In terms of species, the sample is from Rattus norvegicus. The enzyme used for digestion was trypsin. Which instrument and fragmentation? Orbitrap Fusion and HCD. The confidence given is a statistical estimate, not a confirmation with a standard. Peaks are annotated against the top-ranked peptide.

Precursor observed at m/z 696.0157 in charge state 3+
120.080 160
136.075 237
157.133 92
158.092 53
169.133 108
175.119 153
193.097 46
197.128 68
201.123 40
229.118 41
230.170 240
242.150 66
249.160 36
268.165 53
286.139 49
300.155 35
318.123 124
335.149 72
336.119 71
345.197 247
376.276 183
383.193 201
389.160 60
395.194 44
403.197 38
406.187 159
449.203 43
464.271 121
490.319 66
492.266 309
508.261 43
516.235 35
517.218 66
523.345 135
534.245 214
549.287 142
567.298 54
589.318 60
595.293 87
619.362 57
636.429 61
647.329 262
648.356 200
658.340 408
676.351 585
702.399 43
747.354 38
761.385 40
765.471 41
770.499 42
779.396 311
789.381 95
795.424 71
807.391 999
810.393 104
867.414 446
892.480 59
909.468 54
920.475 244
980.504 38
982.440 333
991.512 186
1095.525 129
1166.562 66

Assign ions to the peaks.
120.08 [immonium F] | 136.08 [immonium Y] | 158.09 [y1-NH3] | 175.12 [y1] | 201.12 [internal LD-CO] | 229.12 [internal LD] | 230.17 [whole tag] | 242.15 [internal IQ] | 286.14 [internal LDG] | 300.16 [internal ALD] | 318.12 [y2-NH3] | 335.15 [y2] | 336.12 [internal DGY] | 345.20 [b1] | 389.16 [y3-NH3] | 406.19 [y3] | 449.20 [internal LDGY] | 464.27 [a2] | 492.27 [b2] | 516.24 [y4-H2O] | 517.22 [y4-NH3] | 534.25 [y4] | 589.32 [b3] | 647.33 [y5] | 648.36 [a4] | 658.34 [b4-H2O] | 676.35 [b4] | 779.40 [a5] | 789.38 [b5-H2O] | 807.39 [b5] | 810.39 [y6] | 867.41 [y7] | 892.48 [a6] | 920.48 [b6] | 982.44 [y8] | 991.51 [b7] | 1095.53 [y9] | 1166.56 [y10]

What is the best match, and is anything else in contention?
- (+229.16)-DFPSMLALDGYIQAC(+57.02)R (prob. 99%)